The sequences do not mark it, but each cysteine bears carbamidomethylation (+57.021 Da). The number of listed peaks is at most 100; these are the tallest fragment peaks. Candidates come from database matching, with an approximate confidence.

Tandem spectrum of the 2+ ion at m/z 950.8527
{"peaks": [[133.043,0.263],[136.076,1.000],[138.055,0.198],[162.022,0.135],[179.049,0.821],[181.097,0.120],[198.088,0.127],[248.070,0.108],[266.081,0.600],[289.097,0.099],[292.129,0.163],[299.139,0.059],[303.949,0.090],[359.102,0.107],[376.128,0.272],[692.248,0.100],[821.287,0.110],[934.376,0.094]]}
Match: KCQCDELCSYYQSC
Confidence: strong, 90%
Close rivals: nothing close
Modifications: only the fixed ones
Calculated mass: 1899.6896 Da
Share of listed intensity explained: 81%
Source protein: Vitronectin (VTN, F6V881)
Neutral mass: 1899.691 Da
Fragment matches: immonium C(cam) 133.043; immonium Y 136.076; y1 179.049; y2-H2O 248.070; y2 266.081; int. CQ 289.097; int. YQ 292.129; y3-H2O 376.128; b5 692.248; b6 821.287; b7 934.376

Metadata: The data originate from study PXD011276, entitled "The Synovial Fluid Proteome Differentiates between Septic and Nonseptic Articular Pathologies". Source organism: Equus caballus. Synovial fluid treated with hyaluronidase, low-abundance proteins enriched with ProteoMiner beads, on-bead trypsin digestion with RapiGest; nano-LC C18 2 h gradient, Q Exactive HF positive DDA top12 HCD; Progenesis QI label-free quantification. Peptides were generated by digestion with trypsin.